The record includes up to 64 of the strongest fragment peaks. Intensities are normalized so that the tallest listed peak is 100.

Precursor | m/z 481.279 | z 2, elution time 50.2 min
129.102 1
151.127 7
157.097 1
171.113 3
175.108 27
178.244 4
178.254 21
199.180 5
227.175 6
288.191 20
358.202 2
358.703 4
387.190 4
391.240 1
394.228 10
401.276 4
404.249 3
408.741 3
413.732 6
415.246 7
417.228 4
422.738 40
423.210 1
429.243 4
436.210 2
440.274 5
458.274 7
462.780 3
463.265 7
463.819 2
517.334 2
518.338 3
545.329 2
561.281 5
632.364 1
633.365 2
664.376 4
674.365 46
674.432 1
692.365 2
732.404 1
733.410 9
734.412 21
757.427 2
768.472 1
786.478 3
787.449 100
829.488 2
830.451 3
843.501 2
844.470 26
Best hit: RLM[Oxidation]GSILGV
Estimated confidence: very high, 99%
Other contenders: none
Modified residues: oxidation on M3
Molecular formula: C41H76N12O12S
Matched intensity: 66%
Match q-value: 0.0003
Protein: Thyroid receptor-interacting protein 11 (TRIP11, Q15643)
Residues: 1804-1812
Organism: Homo sapiens
Neutral mass: 960.543 Da
Order not fixed by the main ion series: R1-L2, G4-S5
Assigned peaks:
175.108	y2+
288.191	y3+
401.276	y4+
545.329	y6+
692.365	y7+
417.228	b3+
561.281	b5+
674.365	b6+
787.449	b7+
394.228	b7++
844.470	b8+
422.738	b8++
157.097	y2-H2O+
413.732	b8-H2O++
171.113	LG internal
Likely interfering peptide: ILTDITKGV, charge 2, m/z 480.29; its peaks: b2+ 227.175, y4+ 404.249, y5+ 517.334, y6+ 632.364, y7+ 733.410

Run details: Source organism: Homo sapiens. Conditions of this sample: strain: JY cell line. Take into account that no protease digestion was applied to these peptides. The fragments were produced by CID.